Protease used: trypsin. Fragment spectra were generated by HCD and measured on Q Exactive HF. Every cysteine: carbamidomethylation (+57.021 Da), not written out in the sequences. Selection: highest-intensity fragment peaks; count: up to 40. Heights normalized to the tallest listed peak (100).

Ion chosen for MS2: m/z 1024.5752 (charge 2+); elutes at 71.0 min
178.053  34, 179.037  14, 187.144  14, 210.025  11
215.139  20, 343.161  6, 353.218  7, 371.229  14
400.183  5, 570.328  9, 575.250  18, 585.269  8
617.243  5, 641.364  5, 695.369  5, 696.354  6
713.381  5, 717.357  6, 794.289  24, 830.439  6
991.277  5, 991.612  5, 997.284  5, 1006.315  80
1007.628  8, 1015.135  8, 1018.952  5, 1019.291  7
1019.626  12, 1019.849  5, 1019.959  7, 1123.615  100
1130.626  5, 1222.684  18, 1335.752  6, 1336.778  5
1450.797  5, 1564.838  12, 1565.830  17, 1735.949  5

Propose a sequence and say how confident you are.
TLVGINDLVPASNLAYLFK [confident, 99%]

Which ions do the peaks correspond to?
ion	m/z
a2	187.14
b2	215.14
int IND	343.16
b4-H2O	353.22
b4	371.23
int GIND	400.18
y4	570.33
y5	641.36
b7-H2O	695.37
b7-NH3	696.35
b7	713.38
y10	1123.62
y11	1222.68
y13	1450.80
y14	1564.84
y14 iso1	1565.83

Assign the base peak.
The m/z 1123.615 peak is y10, meaning the last 10 residues (PASNLAYLFK), charge 1+.